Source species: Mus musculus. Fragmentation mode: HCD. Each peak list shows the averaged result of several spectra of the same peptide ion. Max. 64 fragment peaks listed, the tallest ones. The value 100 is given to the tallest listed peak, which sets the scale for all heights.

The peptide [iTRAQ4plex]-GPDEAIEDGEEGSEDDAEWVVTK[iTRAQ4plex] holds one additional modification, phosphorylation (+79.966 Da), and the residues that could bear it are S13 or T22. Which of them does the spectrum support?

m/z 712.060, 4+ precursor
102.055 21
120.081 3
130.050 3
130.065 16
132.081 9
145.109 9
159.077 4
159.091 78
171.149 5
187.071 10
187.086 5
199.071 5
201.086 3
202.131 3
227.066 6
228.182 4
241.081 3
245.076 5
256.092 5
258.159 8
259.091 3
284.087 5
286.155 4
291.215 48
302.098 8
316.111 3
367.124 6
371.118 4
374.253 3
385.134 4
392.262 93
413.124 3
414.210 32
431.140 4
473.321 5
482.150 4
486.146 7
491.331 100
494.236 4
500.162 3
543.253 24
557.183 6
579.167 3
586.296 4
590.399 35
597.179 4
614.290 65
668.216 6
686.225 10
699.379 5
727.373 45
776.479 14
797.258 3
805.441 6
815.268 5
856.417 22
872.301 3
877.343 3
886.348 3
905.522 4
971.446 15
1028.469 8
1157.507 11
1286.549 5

y2 at 392.262, y3 at 491.331 and y4 at 590.399 can be explained by S13 but not by T22. The site turns out to be S13: [iTRAQ4plex]-GPDEAIEDGEEGS[Phospho]EDDAEWVVTK[iTRAQ4plex].

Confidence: 99%
Explained peaks: {"491.331": "y3", "392.262": "y2", "159.091": "W immonium", "614.290": "b5", "291.215": "y1", "727.373": "b6", "590.399": "y4", "414.210": "b3", "543.253": "b4", "856.417": "b7", "102.055": "E immonium", "971.446": "b8", "776.479": "y5", "1157.507": "b10", "187.071": "internal GE", "145.109": "intact tag", "302.098": "internal EDG", "1028.469": "b9", "258.159": "internal WV-CO", "227.066": "internal DE-H2O", "1286.549": "b11", "699.379": "a6", "284.087": "internal EDG-H2O", "473.321": "y3-H2O", "245.076": "internal DE", "431.140": "internal EDGE", "286.155": "internal WV", "586.296": "a5", "905.522": "y6", "159.077": "internal GE-CO", "201.086": "internal EA", "316.111": "internal DEA", "374.253": "y2-H2O", "241.081": "internal EE-H2O", "202.131": "b1", "259.091": "internal EE"}